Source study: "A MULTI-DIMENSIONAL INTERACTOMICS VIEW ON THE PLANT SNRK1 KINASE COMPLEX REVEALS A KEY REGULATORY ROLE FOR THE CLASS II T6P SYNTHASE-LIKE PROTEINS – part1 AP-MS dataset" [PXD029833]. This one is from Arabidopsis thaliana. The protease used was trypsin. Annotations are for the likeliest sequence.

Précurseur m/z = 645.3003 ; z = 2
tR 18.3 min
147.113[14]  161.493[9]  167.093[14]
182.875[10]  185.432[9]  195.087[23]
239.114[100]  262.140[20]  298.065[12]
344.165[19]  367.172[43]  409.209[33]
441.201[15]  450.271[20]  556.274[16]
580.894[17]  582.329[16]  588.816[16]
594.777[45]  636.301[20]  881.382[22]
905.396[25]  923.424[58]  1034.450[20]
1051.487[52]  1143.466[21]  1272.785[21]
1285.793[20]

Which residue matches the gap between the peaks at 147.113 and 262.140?
The interval measures 115.027 and matches aspartate (D), residue mass 115.027.

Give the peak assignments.
147.113 (y1 +K), 262.140 (y2 +D), 409.209 (y3 +F), 556.274 (y4 +F), 923.424 (y7 +HTE), 1051.487 (y8 +Q), 594.777 (y9^2 +H), 239.114 (b2 +TH), 367.172 (b3 +Q), 881.382 (b7), 441.201 (b7^2), 1034.450 (y8-17), 636.301 (parent-18^2)

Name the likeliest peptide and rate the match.
THQHTEFFDK (high)

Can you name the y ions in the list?
y1, y2, y3, y4, y7, y8 and y9.

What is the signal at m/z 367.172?
mz=367.172; ion=b3; description=the first 3 residues (THQ), charge 1+

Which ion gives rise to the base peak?
What appears at m/z 239.114 is b2, namely the first 2 residues (TH), charge 1+.